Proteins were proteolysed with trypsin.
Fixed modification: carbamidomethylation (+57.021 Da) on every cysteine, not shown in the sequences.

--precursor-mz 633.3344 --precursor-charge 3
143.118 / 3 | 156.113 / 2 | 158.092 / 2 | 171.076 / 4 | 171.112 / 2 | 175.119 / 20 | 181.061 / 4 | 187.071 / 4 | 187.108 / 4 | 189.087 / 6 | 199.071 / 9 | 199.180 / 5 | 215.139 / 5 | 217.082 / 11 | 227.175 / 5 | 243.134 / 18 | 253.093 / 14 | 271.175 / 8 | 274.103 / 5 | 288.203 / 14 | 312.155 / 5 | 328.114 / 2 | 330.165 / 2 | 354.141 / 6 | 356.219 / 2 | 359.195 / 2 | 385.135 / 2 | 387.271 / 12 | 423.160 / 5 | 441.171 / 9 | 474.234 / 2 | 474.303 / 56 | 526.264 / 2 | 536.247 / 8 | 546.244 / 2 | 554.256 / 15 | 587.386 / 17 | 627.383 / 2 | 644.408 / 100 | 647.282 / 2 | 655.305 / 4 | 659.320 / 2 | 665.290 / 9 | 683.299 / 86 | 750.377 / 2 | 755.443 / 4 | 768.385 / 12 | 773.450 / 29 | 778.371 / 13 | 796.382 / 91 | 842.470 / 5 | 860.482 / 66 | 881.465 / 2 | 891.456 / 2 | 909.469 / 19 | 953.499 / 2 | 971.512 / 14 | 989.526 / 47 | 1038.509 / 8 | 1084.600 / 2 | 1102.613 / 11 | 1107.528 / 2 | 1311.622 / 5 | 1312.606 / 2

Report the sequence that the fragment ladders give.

The neutral mass calculated from the precursor m/z 633.3344 and charge 3+ is 1896.981 Da.

y series | from C-terminus | start H2O + H+ (19.018):
y1 175.119: +156.101 = R
y2 288.203: +113.084 = L/I
y3 387.271: +99.068 = V
y4 474.303: +87.032 = S
y5 587.386: +113.083 = L/I
y6 644.408: +57.022 = G
y7 773.450: +129.042 = E
y8 860.482: +87.032 = S
y9 989.526: +129.044 = E
y10 1102.613: +113.087 = L/I
From the end of the y ladder to the whole peptide (MH+): 795.38 = an unresolved gap

The b series goes from the N-terminus, and its starting value is a proton (1.007):
b2 253.093: +252.086 = possibly D + H (order not shown)
b3 354.141: +101.048 = T
b4 441.171: +87.030 = S
b5 554.256: +113.085 = L/I
b6 683.299: +129.043 = E
b7 796.382: +113.083 = L/I
b8 909.469: +113.087 = L/I
b9 1038.509: +129.040 = E

The steps fix <252.086>TSLELLESEGLSVLR, where a mass stands for residues that they leave open. Leu and Ile weigh the same, so both are written L.

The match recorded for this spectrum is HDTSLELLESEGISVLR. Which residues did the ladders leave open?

252.086: HD, 252.086 by calculation
Its calculated mass is 1896.979 Da, and the precursor gives 1896.981.

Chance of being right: 99%
Peaks accounted for: GI-CO internal 143.118, y_1-NH3 158.092, TS-H2O internal 171.076, GI internal 171.112, y_1 175.119, EG internal 187.071, SV internal 187.108, TS internal 189.087, DT-H2O internal 199.071, LL-CO internal 199.180, LE-CO internal 215.139, DT internal 217.082, LL internal 227.175, LE internal 243.134, b_2 253.093, y_2-NH3 271.175, SEG internal 274.103, y_2 288.203, SLE-H2O internal 312.155, SLE internal 330.165, b_3 354.141, LEL internal 356.219, y_3 387.271, b_4-H2O 423.160, b_4 441.171, y_4 474.303, a_5 526.264, b_5-H2O 536.247, b_5 554.256, y_5 587.386, y_6-NH3 627.383, y_6 644.408, a_6 655.305, b_6-H2O 665.290, b_6 683.299, y_7-H2O 755.443, a_7 768.385, y_7 773.450, b_7-H2O 778.371, b_7 796.382, y_8-H2O 842.470, y_8 860.482, b_8-H2O 891.456, b_8 909.469, y_9-H2O 971.512, y_9 989.526, b_9 1038.509, y_10-H2O 1084.600, y_10 1102.613, b_10-H2O 1107.528